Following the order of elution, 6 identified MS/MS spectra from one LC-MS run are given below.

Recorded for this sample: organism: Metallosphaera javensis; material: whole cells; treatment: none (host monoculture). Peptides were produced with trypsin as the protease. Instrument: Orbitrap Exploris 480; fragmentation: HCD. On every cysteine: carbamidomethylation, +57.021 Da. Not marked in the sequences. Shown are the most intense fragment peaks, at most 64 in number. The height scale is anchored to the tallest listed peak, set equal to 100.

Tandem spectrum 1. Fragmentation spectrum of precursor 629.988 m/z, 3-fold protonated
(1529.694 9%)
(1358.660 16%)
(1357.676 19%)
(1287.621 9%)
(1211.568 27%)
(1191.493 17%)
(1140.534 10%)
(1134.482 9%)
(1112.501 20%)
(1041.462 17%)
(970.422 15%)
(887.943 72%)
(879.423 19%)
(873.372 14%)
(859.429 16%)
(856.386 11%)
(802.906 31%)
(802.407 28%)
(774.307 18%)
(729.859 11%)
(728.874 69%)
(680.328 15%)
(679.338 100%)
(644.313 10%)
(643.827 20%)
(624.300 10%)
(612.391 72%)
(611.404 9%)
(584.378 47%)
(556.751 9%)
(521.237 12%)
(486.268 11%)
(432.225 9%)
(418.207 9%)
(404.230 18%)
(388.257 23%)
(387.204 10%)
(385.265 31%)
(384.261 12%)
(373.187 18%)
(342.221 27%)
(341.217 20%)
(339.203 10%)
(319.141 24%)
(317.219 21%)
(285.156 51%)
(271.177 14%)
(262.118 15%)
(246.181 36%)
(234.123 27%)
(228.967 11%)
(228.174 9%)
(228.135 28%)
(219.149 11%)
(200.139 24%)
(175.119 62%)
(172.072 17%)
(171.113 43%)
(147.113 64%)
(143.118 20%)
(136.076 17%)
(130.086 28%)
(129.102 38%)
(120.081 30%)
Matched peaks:
147.113  y1
246.181  y2
317.219  y3
388.257  y4
584.378  y6
643.827  y12²⁺
1357.676  y13
679.338  y13²⁺
728.874  y14²⁺
802.407  y15²⁺
859.429  y16²⁺
887.943  y17²⁺
171.113  b2
285.156  b3
432.225  b4
129.102  y1-H2O
130.086  y1-NH3
879.423  y17-NH3²⁺
143.118  a2
404.230  a4
172.072  int GN
234.123  int NF-CO
262.118  int NF
319.141  int GNF
339.203  int PVAA
341.217  int VAAV
418.207  int GNFV
120.081  immonium F
802.906  y15²⁺ isotope
Potential peptides:
1. IGNFVANDSDRDPVAAVK (confidence 0.99)
Modifications: none; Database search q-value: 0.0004

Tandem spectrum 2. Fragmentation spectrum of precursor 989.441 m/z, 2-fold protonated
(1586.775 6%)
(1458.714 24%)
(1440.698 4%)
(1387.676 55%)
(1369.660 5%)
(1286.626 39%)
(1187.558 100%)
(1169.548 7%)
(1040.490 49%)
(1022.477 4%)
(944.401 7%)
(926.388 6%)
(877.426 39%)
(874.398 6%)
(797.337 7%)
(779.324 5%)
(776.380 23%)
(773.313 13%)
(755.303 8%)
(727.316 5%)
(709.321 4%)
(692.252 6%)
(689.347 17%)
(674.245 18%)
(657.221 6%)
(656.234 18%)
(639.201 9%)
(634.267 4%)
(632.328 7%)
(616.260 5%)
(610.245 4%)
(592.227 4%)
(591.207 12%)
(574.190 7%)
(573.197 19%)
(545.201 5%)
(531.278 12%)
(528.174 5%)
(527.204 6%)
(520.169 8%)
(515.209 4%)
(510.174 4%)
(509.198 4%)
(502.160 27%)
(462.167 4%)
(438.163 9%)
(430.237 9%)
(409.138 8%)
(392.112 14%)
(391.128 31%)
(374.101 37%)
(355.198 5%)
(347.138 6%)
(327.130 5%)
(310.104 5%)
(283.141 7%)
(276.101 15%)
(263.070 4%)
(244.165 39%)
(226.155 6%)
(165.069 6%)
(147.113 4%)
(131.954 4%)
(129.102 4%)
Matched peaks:
147.113  y1
244.165  y2
531.278  y5
632.328  y6
689.347  y7
776.380  y8
877.426  y9
1040.490  y10
1187.558  y11
1286.626  y12
1387.676  y13
1458.714  y14
1586.775  y15
392.112  b3
520.169  b4
591.207  b5
692.252  b6
129.102  y1-H2O
226.155  y2-H2O
355.198  y3-H2O
1022.477  y10-H2O
1169.548  y11-H2O
1369.660  y13-H2O
1440.698  y14-H2O
374.101  b3-H2O
502.160  b4-H2O
573.197  b5-H2O
674.245  b6-H2O
773.313  b7-H2O
874.398  b8-CH4SO
263.070  int DM[+15.9949]
276.101  int M[+15.9949]Q
347.138  int M[+15.9949]QA
391.128  int DM[+15.9949]Q
462.167  int DM[+15.9949]QA
Potential peptides:
1. EDM[+15.9949]QATVFYTSGTTGEPK (confidence 0.99)
Modifications: oxidation on M3; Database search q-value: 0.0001

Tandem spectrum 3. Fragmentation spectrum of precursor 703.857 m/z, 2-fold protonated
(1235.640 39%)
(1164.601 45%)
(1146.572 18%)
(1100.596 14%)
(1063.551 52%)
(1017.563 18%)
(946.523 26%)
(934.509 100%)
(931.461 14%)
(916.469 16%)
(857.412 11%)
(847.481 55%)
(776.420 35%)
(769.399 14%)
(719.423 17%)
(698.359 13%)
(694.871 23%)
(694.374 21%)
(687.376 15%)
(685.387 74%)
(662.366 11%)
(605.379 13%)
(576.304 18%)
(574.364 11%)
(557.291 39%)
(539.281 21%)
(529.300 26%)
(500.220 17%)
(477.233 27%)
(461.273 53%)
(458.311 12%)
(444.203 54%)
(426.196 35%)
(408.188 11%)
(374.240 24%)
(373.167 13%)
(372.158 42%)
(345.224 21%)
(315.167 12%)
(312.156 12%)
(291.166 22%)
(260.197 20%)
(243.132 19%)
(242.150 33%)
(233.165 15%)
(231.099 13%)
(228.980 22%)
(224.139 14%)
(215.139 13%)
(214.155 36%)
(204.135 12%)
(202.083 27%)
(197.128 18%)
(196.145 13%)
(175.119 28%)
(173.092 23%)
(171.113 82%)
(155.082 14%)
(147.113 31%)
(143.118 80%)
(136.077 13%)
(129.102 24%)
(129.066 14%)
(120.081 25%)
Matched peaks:
175.119  y1
698.359  y6
769.399  y7
916.469  y8
1146.572  y10
233.165  a2
120.081  immonium F
Potential peptides:
1. LFTEFAGHELSR (confidence 0.90)
Modifications: none; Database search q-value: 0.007
Likely also present: AVATESGANFIAVR, 2+, precursor 703.37. Ions: b2 171.113, b3 242.150, y3 345.224, y4 458.311, y5 605.379, y6 719.423, y8 847.481, y9 934.509, y11 1164.601, y12 1235.640

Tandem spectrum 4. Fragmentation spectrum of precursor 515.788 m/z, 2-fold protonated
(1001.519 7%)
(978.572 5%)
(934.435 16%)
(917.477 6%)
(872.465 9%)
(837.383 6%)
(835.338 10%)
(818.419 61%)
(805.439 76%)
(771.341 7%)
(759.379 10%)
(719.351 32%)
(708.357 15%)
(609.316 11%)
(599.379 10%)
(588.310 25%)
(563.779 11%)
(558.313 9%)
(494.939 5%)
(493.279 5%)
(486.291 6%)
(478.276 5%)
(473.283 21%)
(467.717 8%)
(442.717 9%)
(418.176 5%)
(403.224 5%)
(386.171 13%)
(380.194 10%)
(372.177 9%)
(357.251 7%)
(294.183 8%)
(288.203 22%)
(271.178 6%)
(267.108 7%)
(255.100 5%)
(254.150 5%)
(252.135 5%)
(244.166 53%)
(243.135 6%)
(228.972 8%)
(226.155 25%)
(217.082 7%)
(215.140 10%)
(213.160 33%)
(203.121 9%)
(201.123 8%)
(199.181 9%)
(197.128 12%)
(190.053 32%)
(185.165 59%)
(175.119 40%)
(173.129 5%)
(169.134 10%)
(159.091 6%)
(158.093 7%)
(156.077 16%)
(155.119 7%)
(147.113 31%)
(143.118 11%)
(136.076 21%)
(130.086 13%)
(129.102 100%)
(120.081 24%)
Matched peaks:
175.119  y1
473.283  y4
588.310  y5
719.351  y6
818.419  y7
213.160  b2
158.093  y1-NH3
185.165  a2
Potential peptides:
1. LVVMDAINR (confidence 0.95)
Modifications: none; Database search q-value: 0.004

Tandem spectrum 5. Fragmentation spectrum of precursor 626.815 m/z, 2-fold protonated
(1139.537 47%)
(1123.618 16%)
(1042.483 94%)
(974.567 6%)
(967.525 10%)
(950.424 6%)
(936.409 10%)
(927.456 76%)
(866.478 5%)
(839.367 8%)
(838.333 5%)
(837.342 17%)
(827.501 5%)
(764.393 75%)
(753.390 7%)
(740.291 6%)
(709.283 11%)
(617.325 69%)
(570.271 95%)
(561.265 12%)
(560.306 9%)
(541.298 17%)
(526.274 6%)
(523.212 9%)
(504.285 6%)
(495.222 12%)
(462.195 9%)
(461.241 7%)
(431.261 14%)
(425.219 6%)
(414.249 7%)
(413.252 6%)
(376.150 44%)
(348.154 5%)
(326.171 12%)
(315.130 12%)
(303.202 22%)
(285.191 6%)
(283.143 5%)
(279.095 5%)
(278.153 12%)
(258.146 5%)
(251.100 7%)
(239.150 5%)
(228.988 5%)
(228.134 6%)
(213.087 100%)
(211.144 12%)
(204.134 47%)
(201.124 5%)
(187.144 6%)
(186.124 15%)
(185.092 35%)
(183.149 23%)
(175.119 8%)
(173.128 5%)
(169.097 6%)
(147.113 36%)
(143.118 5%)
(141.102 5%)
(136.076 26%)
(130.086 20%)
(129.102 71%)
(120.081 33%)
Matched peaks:
147.113  y1
204.134  y2
303.202  y3
431.261  y4
560.306  y5
617.325  y6
764.393  y7
927.456  y8
1042.483  y9
1139.537  y10
570.271  y10²⁺
211.144  b2
326.171  b3
950.424  b8
129.102  y1-H2O
130.086  y1-NH3
186.124  y2-H2O
285.191  y3-H2O
413.252  y4-H2O
561.265  y10-H2O²⁺
183.149  a2
185.092  int PD-CO
213.087  int PD
228.134  int QV
279.095  int DY
315.130  int GEQ
376.150  int PDY
462.195  int FGEQ
709.283  int PDYFGE
120.081  immonium F
136.076  immonium Y
Potential peptides:
1. IPDYFGEQVGK (confidence 0.99)
Modifications: none; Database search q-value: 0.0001

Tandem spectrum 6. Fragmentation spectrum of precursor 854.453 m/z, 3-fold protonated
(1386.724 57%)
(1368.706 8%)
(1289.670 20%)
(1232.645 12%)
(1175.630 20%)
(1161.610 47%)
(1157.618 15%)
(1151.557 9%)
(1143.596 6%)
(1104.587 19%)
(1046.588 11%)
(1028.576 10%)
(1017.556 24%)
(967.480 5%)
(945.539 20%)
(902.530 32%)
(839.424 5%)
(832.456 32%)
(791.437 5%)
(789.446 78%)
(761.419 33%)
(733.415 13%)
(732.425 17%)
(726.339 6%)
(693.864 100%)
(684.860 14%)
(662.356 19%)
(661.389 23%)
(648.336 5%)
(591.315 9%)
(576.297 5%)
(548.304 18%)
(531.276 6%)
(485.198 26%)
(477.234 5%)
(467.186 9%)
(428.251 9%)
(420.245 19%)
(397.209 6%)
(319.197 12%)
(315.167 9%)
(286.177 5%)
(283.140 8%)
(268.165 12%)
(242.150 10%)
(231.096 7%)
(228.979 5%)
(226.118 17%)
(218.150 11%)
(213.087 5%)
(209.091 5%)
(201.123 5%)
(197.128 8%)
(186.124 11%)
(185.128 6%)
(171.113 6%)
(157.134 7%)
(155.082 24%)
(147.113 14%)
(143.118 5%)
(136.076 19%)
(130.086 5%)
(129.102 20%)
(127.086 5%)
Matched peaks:
147.113  y1
218.150  y2
319.197  y3
420.245  y4
548.304  y5
661.389  y6
732.425  y7
789.446  y8
902.530  y9
1017.556  y10
1104.587  y11
1161.610  y12
1232.645  y13
1289.670  y14
1386.724  y15
693.864  y15²⁺
186.124  b2
315.167  b3
428.251  b4
591.315  b5
662.356  b6
761.419  b7
832.456  b8
945.539  b9
1046.588  b10
1175.630  b11
129.102  y1-H2O
130.086  y1-NH3
201.123  y2-NH3
531.276  y5-NH3
1143.596  y12-H2O
1368.706  y15-H2O
684.860  y15-H2O²⁺
1028.576  b10-H2O
1157.618  b11-H2O
127.086  int PG-CO
143.118  int AV-CO
155.082  int PG
157.134  int AL-CO
171.113  int AV
185.128  int AL
213.087  int TE-H2O
226.118  int PGA
231.096  int TE
242.150  int LQ
268.165  int ALT-H2O
283.140  int PGAG
286.177  int ALT
477.234  int EIYA
485.198  int PGAGSD
136.076  immonium Y
Potential peptides:
1. GKEIYAVALTEPGAGSDLGALQTTAK (confidence 0.99)
Modifications: none; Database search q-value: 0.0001